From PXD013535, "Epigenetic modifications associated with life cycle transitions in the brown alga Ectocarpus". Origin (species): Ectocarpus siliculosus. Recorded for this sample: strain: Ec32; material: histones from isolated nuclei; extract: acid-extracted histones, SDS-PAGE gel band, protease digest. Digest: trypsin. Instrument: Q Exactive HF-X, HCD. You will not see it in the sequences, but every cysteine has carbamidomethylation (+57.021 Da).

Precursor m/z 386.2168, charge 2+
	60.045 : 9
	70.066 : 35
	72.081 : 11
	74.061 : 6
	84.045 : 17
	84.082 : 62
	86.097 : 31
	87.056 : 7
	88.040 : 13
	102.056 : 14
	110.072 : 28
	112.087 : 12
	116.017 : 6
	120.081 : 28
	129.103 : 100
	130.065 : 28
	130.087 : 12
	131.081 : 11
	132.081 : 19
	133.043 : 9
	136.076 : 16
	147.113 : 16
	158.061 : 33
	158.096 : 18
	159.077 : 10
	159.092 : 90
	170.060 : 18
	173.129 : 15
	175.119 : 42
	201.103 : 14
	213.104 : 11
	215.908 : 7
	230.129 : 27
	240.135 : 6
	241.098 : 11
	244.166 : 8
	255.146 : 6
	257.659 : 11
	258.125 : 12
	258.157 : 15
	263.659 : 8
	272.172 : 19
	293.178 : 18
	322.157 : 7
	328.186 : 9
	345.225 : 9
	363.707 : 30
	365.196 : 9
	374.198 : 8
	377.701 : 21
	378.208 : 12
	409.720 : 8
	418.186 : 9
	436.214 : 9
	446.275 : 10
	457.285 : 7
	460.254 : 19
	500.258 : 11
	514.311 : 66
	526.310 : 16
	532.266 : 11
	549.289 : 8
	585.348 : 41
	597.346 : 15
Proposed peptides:
* WAGGKPR (0.99)
Modifications: none
Molecular formula: C35H54N12O8
Mass error: +0.4 ppm
Intensity explained: 39%
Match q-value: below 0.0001
Stretches of unproven order: G4-K5
Marked peaks:
	60.045 : 9 "none"
	70.066 : 35 "immonium P"
	72.081 : 11 "none"
	74.061 : 6 "none"
	84.045 : 17 "none"
	84.082 : 62 "immonium K-NH3"
	86.097 : 31 "none"
	87.056 : 7 "none"
	88.040 : 13 "none"
	102.056 : 14 "none"
	110.072 : 28 "none"
	112.087 : 12 "immonium R-NH3"
	116.017 : 6 "none"
	120.081 : 28 "none"
	129.103 : 100 "none"
	130.065 : 28 "none"
	130.087 : 12 "none"
	131.081 : 11 "none"
	132.081 : 19 "none"
	133.043 : 9 "none"
	136.076 : 16 "none"
	147.113 : 16 "none"
	158.061 : 33 "none"
	158.096 : 18 "none"
	159.077 : 10 "none"
	159.092 : 90 "immonium W"
	170.060 : 18 "none"
	173.129 : 15 "none"
	175.119 : 42 "y1"
	201.103 : 14 "none"
	213.104 : 11 "none"
	215.908 : 7 "none"
	230.129 : 27 "a2"
	240.135 : 6 "none"
	241.098 : 11 "none"
	244.166 : 8 "none"
	255.146 : 6 "y2-NH3"
	257.659 : 11 "y5(2+)"
	258.125 : 12 "b2"
	258.157 : 15 "none"
	263.659 : 8 "none"
	272.172 : 19 "y2"
	293.178 : 18 "y6(2+)"
	322.157 : 7 "none"
	328.186 : 9 "none"
	345.225 : 9 "none"
	363.707 : 30 "none"
	365.196 : 9 "none"
	374.198 : 8 "none"
	377.701 : 21 "prec-NH3(2+)"
	378.208 : 12 "none"
	409.720 : 8 "none"
	418.186 : 9 "none"
	436.214 : 9 "none"
	446.275 : 10 "none"
	457.285 : 7 "y4"
	460.254 : 19 "none"
	500.258 : 11 "b5"
	514.311 : 66 "y5"
	526.310 : 16 "none"
	532.266 : 11 "none"
	549.289 : 8 "none"
	585.348 : 41 "y6"
	597.346 : 15 "none"